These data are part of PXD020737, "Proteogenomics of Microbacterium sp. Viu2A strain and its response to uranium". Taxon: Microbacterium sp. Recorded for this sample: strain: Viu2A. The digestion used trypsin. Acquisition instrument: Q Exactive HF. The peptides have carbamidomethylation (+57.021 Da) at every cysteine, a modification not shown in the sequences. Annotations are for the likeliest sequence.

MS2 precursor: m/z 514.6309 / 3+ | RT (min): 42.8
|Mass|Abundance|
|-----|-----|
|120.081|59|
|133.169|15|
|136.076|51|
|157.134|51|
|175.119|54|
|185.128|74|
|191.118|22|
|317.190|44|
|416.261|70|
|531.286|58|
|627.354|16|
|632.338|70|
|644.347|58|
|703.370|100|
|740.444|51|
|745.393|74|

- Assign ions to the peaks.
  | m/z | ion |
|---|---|
| 120.08 | b3-H2O^2+ |
| 175.12 | y1 |
| 317.19 | y3 |
| 416.26 | y4 |
| 531.29 | y5 |
| 627.35 | b6 |
| 632.34 | y6 |
| 703.37 | y7 |
| 740.44 | b7 |

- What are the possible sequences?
  AGKRDVLVATDVAAR
Est. probability: 99%
Alternative assignments: none